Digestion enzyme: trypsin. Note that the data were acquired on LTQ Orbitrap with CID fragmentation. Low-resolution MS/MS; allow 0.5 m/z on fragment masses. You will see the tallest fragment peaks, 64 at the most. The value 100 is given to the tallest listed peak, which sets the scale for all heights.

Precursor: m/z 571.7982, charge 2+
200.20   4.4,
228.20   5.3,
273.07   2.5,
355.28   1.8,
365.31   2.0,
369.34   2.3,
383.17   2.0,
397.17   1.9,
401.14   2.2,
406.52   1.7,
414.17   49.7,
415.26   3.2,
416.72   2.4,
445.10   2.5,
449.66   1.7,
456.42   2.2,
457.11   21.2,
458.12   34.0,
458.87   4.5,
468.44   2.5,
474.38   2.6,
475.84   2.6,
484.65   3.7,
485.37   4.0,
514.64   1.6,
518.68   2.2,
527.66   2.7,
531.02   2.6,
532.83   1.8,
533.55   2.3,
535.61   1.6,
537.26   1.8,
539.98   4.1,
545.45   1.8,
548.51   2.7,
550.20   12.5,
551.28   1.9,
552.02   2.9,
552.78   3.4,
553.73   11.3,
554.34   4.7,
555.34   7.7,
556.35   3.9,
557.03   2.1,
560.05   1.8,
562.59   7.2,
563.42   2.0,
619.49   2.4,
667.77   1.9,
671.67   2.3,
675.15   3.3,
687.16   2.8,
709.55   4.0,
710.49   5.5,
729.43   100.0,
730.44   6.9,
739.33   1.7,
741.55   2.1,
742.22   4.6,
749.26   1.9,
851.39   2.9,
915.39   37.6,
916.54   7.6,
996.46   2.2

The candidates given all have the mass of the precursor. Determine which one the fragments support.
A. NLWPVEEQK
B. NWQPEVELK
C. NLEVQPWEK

Best fit: A
Matched b and y fragment ions: 10 for A, 2 for B and 7 for C.

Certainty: almost certain
Peak labels: {"200.20": "a2", "228.20": "b2", "414.17": "b3", "415.26": "b3 isotope", "458.12": "y7++", "729.43": "y6", "730.44": "y6 isotope", "851.39": "b7-NH3", "915.39": "y7", "916.54": "y7 isotope", "996.46": "b8"}